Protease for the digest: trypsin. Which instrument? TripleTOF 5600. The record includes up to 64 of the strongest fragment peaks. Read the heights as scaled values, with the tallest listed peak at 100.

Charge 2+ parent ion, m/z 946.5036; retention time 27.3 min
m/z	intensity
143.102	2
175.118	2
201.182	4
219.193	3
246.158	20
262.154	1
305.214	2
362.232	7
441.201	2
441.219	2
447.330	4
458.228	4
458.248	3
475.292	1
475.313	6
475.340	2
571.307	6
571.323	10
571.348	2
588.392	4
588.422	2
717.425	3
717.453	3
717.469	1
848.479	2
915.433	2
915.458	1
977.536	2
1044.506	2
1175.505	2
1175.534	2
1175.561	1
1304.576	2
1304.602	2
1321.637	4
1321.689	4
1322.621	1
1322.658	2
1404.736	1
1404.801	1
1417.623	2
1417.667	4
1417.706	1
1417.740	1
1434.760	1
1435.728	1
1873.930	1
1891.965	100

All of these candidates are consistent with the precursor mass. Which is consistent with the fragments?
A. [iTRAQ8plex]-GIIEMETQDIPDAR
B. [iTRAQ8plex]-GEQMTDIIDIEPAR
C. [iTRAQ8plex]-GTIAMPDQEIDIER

A
Matching b and y ions: 17 for A, 3 for B and 2 for C.

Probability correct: 0.99
Peaks accounted for:
- y1, 175.118
- y2, 246.158
- intact tag, 305.214
- b1, 362.232
- y4-17, 441.201
- a2, 447.330
- y4, 458.228
- b2, 475.313
- y5, 571.323
- b3, 588.392
- b4, 717.453
- b5, 848.479
- y8, 915.458
- b6, 977.536
- y9, 1044.506
- y10, 1175.534
- y11, 1304.576
- b9, 1321.637
- y12, 1417.667
- b10-17, 1417.706
- b10, 1434.760
- precursor, 1891.965